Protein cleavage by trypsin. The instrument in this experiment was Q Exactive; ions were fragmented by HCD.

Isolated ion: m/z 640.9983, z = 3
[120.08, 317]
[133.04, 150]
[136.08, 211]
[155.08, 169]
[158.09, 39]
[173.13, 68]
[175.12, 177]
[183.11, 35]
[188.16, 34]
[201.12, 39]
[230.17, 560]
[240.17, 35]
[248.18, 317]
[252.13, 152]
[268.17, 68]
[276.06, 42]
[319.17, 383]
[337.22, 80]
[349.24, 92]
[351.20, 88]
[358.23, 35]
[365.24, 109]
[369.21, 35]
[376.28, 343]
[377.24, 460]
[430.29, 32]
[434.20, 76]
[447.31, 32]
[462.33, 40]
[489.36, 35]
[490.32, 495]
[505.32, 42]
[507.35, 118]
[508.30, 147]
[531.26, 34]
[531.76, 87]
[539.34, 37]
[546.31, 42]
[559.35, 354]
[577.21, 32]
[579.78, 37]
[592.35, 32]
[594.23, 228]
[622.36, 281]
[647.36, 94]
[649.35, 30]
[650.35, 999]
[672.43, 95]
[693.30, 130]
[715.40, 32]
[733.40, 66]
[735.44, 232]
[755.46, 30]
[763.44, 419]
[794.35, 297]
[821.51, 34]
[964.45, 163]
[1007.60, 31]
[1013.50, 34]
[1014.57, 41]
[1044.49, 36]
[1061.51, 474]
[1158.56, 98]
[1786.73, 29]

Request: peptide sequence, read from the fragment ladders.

The neutral mass of the precursor (m/z 640.9983, 3+) is 1919.973 Da.

Here is the y series, read from the C-terminus and starting from water plus a proton (19.018):
y1 175.12: +156.10 = R
y3 319.17: +144.05 = tentatively G + S, order unknown
y4 434.20: +115.03 = D
y5 594.23: +160.03 = C(+57.02)
y6 693.30: +99.07 = V
y7 794.35: +101.05 = T
y9 964.45: +170.10 = tentatively A + V, or G + L/I, order unknown
y10 1061.51: +97.06 = P
y11 1158.56: +97.05 = P
The whole peptide (MH+) lies 762.42 above the last y ion, matching a gap that this step does not resolve

b ladder, starting at 1.007 for a proton, read from the N-terminus:
b1 377.24: +376.23 = F with the terminal +229.16
b2 490.32: +113.08 = L/I
b3 650.35: +160.03 = C(+57.02)
b4 763.44: +113.09 = L/I
b? 1014.57: +251.13 = a gap that this step does not resolve

b 1014.57 plus y 964.45 differs from the neutral mass plus two protons by 57.03 = G
b 1014.57 plus y 794.35 differs from the neutral mass plus two protons by 113.07 = L/I

Together the steps give (+229.16)-FLC(+57.02)LPPGLTVC(+57.02)D(144.05 Da)R, with each open stretch written as its mass. I and L are not distinguished.

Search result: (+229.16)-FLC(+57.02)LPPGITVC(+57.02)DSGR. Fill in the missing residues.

- SG: calculated 144.053, observed 144.05
Whole peptide: calculated 1919.980 Da, measured 1919.973.

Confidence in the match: confident
Fragment matches:
y1 175.12
y3 319.17
y4 434.20
y5 594.23
y6 693.30
y7 794.35
y9 964.45
y10 1061.51
y10++ 531.26
y11 1158.56
y11++ 579.78
b1 377.24
b2 490.32
b3 650.35
b4 763.44
b7 1014.57
y1-NH3 158.09
y5-NH3 577.21
y10-NH3 1044.49
a1 349.24
a2 462.33
a3 622.36
a4 735.44
internal-PG 155.08
internal-TV-CO 173.13
internal-TV-H2O 183.11
internal-TV 201.12
internal-PPG 252.13
internal-PGI 268.17
internal-C(+57.02)D 276.06
internal-PGIT 369.21
immonium F 120.08
immonium C(cam) 133.04
cleaved tag 230.17